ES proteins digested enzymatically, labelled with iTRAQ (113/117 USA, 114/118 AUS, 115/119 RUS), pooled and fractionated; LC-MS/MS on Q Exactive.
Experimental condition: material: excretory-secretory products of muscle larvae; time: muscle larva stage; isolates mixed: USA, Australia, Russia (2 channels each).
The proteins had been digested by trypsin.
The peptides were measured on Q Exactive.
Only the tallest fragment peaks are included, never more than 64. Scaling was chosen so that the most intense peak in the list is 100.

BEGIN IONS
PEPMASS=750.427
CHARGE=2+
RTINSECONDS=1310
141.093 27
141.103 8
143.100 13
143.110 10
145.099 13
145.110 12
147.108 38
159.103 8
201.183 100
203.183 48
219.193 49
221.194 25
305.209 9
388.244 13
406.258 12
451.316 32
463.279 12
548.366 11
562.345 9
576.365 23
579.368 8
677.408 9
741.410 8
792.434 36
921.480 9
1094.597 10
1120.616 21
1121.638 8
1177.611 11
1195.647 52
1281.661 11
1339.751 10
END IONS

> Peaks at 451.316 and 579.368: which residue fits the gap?
Gap of 128.052 observed, consistent with residue mass 128.059 for glutamine (Q).

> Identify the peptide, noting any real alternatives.
1) (+304.21)-TGLTDEQK(+304.21)	0.99

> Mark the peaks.
ion	m/z
cleaved tag	305.209
b1	406.258
y1	451.316
b2	463.279
a3	548.366
y2-NH3	562.345
b3	576.365
y2	579.368
b4	677.408
precursor-H2O^2	741.410
b5	792.434
b6	921.480
y7	1094.597

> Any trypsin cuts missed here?
Zero.